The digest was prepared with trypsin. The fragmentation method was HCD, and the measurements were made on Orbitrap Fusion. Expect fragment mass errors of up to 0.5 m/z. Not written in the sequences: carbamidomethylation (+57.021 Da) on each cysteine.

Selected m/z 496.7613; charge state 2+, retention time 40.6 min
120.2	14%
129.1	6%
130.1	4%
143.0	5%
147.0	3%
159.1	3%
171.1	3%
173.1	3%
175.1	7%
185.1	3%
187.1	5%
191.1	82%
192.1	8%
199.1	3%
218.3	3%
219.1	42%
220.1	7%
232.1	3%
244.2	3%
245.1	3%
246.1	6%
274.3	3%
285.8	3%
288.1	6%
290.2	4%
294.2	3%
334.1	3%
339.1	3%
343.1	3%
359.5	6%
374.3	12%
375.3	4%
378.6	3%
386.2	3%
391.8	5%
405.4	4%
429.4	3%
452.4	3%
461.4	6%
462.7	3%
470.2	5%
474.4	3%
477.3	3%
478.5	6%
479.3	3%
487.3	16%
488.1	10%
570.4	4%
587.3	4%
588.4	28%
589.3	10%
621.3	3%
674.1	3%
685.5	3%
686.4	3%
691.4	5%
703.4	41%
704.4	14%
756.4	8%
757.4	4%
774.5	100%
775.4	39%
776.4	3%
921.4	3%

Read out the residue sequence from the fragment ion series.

The precursor ion (m/z 496.7613, charge 2+) has a neutral mass of 991.508 Da.

Reading the y ions from the C-terminus, with water plus a proton (19.018) as the start:
y1 175.1: +156.1 = R
y2 246.1: +71.0 = A
y3 374.3: +128.2 = K/Q
y4 487.3: +113.0 = L/I
y5 588.4: +101.1 = T
y6 703.4: +115.0 = D
y7 774.5: +71.1 = A
Subtracting the last y ion from MH+: 218.0 = a mass that would fit A + F, or A + M(+15.99), or M + S

b series read N-terminus first; origin at a proton (1.007):
b2 219.1: +218.1 = a mass that would fit A + F, or A + M(+15.99), or M + S
b3 290.2: +71.1 = A

These steps get as far as <gap 218.1>ADTL(K/Q)AR, leaving the gaps open. I and L are not distinguished.

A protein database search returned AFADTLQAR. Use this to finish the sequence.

218.1 Da is AF, whose residues add up to 218.106.
The peptide's calculated mass is 991.509 Da.

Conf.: 99%
Peaks accounted for: 120.2 = Imm-F, 175.1 = y1, 191.1 = a2, 219.1 = b2, 246.1 = y2, 290.2 = b3, 374.3 = y3, 375.3 = y3 iso1, 487.3 = y4, 570.4 = y5-H2O, 588.4 = y5, 589.3 = y5 iso1, 686.4 = y6-NH3, 703.4 = y6, 704.4 = y6 iso1, 756.4 = y7-H2O, 774.5 = y7, 775.4 = y7 iso1